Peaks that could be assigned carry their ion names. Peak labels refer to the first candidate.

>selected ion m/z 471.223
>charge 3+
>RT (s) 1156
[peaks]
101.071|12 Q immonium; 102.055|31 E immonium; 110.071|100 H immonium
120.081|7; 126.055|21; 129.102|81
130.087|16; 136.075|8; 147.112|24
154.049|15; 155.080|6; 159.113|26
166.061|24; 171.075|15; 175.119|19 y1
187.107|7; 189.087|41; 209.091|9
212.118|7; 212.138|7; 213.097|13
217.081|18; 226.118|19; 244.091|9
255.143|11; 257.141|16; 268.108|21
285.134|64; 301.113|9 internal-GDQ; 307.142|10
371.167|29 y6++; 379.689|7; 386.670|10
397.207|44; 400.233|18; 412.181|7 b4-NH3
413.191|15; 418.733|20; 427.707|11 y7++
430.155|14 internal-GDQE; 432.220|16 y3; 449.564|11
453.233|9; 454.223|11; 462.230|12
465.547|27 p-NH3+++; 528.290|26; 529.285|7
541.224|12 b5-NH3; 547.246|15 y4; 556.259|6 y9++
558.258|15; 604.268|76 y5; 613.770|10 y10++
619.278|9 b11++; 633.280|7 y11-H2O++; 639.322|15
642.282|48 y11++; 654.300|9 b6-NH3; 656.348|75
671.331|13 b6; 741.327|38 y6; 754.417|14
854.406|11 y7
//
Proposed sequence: KGDQELHGDQT(fo)R
Est. probability: 0.90
Share of listed intensity explained: 40% | Bond coverage: 9 of 11 | Protein: Cell adhesion molecule 3 (Cadm3, Q99N28) | Order taken from the database: Q4-E5, Q10-T11

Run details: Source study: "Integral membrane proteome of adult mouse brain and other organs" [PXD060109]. Sample origin: Mus musculus. Sample conditions: genotype: wild type; material: forebrain; extract: integral membrane fraction (carbonate-extracted); time: adult. The peptides result from digestion with trypsin.